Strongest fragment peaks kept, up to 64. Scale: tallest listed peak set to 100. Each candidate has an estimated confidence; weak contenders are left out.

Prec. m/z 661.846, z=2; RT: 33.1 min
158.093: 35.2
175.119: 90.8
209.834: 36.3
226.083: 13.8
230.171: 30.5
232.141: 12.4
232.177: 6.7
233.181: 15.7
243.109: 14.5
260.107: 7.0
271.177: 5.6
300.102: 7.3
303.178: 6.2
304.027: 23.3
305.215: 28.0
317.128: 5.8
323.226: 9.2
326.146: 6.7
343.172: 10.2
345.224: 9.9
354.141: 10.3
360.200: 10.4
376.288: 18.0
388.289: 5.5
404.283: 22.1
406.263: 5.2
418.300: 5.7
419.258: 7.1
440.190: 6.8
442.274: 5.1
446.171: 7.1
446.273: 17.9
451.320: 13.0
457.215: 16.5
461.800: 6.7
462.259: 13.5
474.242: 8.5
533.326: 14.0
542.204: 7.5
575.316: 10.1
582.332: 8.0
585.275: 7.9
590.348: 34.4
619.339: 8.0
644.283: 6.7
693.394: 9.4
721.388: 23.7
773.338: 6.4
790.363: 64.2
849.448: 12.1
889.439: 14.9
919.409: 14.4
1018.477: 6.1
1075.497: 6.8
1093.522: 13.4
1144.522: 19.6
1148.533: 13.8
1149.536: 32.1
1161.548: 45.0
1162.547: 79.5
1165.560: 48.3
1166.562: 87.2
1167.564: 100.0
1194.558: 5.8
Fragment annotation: 158.093 y1-NH3; 175.119 y1; 232.141 y2; 305.215 cleaved tag; 317.128 GMQ internal; 343.172 y3-NH3; 360.200 y3; 376.288 a1; 404.283 b1; 446.171 EGMQ internal; 457.215 y4-NH3; 474.242 y4; 533.326 b2; 585.275 y5-NH3; 590.348 b3; 693.394 a4; 721.388 b4; 773.338 y7-NH3; 790.363 y7; 849.448 b5; 919.409 y8
Putative IDs:
- (tmtpro)-VEGMQNQGR (near certain)
Modifications: a TMTpro tag on the N-terminus; Calculated monoisotopic mass: 1321.6733 Da; Intensity explained: 36%; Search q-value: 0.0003; Species: Rattus norvegicus; Observed mass: 1321.677 Da

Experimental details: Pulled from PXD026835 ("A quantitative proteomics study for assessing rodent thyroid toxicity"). Taxonomy: Rattus norvegicus. Experimental condition: strain: Wistar (RjHan:WI), male; material: liver; fraction: 1. Cleavage enzyme: trypsin. Instrument used: Q Exactive HF. Fragmentation used: HCD.